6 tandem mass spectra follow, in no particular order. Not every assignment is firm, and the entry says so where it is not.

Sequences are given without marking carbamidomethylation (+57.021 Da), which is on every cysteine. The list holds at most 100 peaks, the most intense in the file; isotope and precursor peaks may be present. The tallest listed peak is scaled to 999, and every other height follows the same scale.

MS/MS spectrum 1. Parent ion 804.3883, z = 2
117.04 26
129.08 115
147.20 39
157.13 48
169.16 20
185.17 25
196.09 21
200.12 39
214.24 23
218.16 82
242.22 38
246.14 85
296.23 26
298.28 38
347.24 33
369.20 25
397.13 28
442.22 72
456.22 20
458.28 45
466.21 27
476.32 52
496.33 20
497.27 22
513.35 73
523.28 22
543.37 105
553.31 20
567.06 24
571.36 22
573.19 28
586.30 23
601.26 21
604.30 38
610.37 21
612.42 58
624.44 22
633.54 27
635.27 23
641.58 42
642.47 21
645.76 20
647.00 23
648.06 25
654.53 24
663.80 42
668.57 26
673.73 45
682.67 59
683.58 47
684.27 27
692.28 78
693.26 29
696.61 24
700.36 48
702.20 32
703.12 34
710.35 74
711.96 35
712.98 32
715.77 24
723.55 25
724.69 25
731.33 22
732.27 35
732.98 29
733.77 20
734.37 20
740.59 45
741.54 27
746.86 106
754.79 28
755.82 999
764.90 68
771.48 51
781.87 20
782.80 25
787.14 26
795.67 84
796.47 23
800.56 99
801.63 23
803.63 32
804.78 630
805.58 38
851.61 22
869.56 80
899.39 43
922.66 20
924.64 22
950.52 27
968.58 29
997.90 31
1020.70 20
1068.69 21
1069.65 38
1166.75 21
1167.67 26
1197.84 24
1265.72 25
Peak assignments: 147.20 y1 | 200.12 b2 | 442.22 b4 | 513.35 b5 | 723.55 b7 | 129.08 y1-H2O | 1068.69 y11-H3PO4 | 296.23 b3-NH3 | 496.33 b5-NH3 | 755.82 parent-H3PO4^2 | 795.67 parent-H2O^2
Potential peptides: {"QALEALPQLS(ph)SGADK": 0.35, "QALEALPQLSS(ph)GADK": 0.25}
Positional isomers that this scan does not fully resolve.

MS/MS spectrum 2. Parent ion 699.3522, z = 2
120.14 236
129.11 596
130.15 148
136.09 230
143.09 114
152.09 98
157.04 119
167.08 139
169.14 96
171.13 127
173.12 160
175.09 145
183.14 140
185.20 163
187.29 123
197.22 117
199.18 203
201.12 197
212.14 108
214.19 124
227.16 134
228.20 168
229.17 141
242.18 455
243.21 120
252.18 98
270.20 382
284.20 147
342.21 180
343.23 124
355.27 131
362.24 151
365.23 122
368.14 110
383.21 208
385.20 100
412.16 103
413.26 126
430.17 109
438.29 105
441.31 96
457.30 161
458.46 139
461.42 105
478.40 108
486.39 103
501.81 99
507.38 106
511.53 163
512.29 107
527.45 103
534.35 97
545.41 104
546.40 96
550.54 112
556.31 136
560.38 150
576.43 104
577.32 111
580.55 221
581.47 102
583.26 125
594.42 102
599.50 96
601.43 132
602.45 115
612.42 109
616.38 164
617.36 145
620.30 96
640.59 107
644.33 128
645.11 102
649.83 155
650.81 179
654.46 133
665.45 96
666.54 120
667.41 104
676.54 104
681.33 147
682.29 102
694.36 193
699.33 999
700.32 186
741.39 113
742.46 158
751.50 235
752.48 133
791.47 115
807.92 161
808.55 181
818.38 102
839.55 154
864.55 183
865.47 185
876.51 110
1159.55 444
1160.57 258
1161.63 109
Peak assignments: none made
Potential peptides: none found

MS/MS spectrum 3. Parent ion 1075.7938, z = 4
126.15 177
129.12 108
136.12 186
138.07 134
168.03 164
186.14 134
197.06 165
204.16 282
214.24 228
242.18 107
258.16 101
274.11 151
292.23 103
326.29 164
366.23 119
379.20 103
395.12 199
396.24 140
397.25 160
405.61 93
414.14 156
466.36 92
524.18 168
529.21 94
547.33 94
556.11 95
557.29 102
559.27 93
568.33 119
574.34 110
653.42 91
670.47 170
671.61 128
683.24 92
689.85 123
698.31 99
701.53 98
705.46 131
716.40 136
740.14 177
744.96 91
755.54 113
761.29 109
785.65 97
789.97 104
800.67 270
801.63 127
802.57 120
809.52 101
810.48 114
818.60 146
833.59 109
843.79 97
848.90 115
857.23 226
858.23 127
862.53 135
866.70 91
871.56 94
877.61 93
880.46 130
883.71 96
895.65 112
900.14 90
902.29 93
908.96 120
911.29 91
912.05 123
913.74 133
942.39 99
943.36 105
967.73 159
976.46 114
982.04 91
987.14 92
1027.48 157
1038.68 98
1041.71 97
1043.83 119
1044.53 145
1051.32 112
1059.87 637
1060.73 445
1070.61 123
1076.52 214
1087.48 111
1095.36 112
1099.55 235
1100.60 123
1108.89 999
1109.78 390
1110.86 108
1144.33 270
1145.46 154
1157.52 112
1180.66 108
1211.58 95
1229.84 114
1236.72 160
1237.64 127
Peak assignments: 670.47 y6 | 880.46 y8 | 967.73 y9 | 1038.68 y10 | 1236.72 y12 | 1108.89 y21^2 | 1144.33 y22^2 | 242.18 b2 | 574.34 b5 | 809.52 b14^2 | 214.24 a2 | 1059.87 y20^2 or y21-H3PO4^2 | 1237.64 y12+i
Potential peptides: {"QLTACPELPHNVQEILGLAPPAEPHSPS(ph)PTASPLPLSPTR": 0.70, "QLTACPELPHNVQEILGLAPPAEPHS(ph)PSPTASPLPLSPTR": 0.20}
Positional isomers that this scan does not fully resolve.
Organism: Homo sapiens

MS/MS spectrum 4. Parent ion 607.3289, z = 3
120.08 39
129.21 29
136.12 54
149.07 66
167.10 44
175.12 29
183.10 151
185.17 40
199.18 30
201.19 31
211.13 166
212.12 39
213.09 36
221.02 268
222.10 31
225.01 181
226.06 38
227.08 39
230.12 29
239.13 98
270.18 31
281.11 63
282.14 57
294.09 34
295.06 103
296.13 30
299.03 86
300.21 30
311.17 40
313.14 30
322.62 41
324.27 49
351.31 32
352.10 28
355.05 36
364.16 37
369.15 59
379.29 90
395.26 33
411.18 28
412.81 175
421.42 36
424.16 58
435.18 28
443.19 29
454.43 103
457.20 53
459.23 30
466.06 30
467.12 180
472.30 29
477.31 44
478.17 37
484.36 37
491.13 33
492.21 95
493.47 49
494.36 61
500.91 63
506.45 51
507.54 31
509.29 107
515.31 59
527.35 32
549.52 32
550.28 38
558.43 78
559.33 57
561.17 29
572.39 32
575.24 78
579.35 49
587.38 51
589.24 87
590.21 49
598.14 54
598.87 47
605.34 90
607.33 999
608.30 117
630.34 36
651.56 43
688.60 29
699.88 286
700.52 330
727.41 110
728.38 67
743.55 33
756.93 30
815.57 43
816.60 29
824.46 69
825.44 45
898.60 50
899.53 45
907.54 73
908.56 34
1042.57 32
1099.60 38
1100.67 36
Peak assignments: 175.12 y1 | 515.31 y4 | 630.34 y5 | 727.41 y6 | 824.46 y7 | 412.81 y7^2 | 700.52 y12^2 | 211.13 b2 | 324.27 b3 | 421.42 b4 | 815.57 b8 | 454.43 y8-H3PO4^2 | 183.10 a2 | 728.38 y6+i | 825.44 y7+i
Potential peptides: {"IPIPPSPLT(ph)PPDLNLR": 0.65, "IPIPPS(ph)PLTPPDLNLR": 0.35}
Positional isomers that this scan does not fully resolve.
Organism: Homo sapiens

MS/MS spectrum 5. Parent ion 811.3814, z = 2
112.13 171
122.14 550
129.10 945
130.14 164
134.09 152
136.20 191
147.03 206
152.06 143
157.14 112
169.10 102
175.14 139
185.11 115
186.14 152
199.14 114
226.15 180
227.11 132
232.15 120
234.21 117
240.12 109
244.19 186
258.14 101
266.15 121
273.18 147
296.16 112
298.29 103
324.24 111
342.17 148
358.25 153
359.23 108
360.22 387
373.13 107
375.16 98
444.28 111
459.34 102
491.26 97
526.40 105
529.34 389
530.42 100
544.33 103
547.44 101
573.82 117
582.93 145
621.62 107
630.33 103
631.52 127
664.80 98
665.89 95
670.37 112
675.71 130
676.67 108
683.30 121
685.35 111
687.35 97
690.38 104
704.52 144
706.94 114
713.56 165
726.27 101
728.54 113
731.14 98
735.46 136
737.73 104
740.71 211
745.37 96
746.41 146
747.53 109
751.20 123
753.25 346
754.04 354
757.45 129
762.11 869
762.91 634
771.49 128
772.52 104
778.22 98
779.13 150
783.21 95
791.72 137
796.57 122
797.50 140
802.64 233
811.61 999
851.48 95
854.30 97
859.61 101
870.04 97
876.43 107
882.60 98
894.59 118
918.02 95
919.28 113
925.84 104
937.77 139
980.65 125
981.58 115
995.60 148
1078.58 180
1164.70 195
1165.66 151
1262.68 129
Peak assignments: 175.14 y1 | 375.16 y3 | 529.34 y5 | 797.50 y7 | 894.59 y8 | 1078.58 y10 | 1262.68 y12 | 273.18 b3 | 360.22 b4 | 544.33 b6 | 728.54 b8 | 157.14 y1-H2O | 358.25 y3-NH3 | 796.57 y8-H3PO4 | 980.65 y10-H3PO4 | 1164.70 y12-H3PO4 | 342.17 b4-H2O | 526.40 b6-H2O | 995.60 b11-H3PO4 | 762.11 parent-H3PO4^2 | 802.64 parent-H2O^2 | 530.42 y5+i
Potential peptides: {"SGKSPSPSPTS(ph)PGSLR": 0.95}
Cleavages seen: 8 of 15 | Organism: Homo sapiens

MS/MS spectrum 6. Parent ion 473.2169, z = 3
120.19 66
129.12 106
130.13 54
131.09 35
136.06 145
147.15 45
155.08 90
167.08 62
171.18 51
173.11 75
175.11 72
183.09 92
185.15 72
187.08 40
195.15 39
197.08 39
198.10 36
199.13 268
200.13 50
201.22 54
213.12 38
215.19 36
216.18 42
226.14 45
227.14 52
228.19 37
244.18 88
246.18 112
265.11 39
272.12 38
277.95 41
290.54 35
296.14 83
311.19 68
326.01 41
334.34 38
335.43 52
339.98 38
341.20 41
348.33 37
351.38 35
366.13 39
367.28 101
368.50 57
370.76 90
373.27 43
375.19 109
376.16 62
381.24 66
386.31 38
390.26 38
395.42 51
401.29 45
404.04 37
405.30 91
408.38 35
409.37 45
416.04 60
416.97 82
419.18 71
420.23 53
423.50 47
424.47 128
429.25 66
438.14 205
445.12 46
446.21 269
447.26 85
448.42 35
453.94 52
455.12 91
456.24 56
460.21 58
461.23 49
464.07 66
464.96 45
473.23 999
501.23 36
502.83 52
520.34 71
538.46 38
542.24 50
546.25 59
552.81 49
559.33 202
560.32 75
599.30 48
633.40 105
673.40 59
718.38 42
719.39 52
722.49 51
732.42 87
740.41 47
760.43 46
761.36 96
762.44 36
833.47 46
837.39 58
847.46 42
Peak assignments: 175.11 y1 | 246.18 y2 | 375.19 y3 | 446.21 y4 | 559.33 y5 | 722.49 y6 | 216.18 b2 | 599.30 b5 | 501.23 b5-H3PO4 | 761.36 b7-H3PO4 | 136.06 Imm-Y | 447.26 y4+i | 560.32 y5+i | 762.44 b7-H3PO4+i
Potential peptides: {"SKS(ph)DTPYLAEAR": 0.60, "SKSDT(ph)PYLAEAR": 0.30, "S(ph)KSDTPYLAEAR": 0.10}
Positional isomers that this scan does not fully resolve.
Organism: Homo sapiens

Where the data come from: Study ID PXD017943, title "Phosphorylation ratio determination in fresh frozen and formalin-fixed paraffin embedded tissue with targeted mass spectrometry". Origin (species): Homo sapiens. Instrument | Orbitrap Fusion Lumos. Expect fragment mass errors of up to 0.5 m/z.